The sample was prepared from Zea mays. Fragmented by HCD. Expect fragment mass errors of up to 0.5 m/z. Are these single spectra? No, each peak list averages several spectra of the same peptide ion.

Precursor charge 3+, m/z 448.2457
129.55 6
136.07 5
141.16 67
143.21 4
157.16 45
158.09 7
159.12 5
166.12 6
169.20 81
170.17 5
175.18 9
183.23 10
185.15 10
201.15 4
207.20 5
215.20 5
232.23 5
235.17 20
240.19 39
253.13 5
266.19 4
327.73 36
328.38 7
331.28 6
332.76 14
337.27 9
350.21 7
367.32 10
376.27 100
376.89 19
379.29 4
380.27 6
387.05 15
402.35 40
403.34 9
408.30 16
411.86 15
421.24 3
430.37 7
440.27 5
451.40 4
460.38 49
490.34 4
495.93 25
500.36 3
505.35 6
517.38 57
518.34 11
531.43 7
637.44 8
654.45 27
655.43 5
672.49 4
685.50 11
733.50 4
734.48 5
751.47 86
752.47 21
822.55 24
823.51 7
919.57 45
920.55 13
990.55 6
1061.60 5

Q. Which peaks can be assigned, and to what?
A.
y1 +R	175.18
y2 +G	232.23
y3 +V	331.28
y4 +A	402.35
y5 +D	517.38
y6 +H	654.45
y6^2	327.73
y7 +P	751.47
y7^2	376.27
y8 +A	822.55
y8^2	411.86
y9 +P	919.57
y9^2	460.38
y10 +A	990.55
y10^2	495.93
y11 +A	1061.60
y11^2	531.43
y12^3 +P	387.05
b2 +AL	185.15
y2-NH3	215.20
y5-NH3	500.36
y6-NH3	637.44
y7-H2O	733.50
y7-NH3	734.48
y7-H2O^2	367.32
y9-H2O^2	451.40
y1-H2O or a2	157.16
y4+i	403.34
y5+i	518.34
y6+i	655.43
y7+i	752.47
y8+i	823.51
y9+i	920.55

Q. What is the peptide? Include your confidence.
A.
1) ALPAAPAPHDAVGR, probability 99%

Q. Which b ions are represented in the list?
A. b2.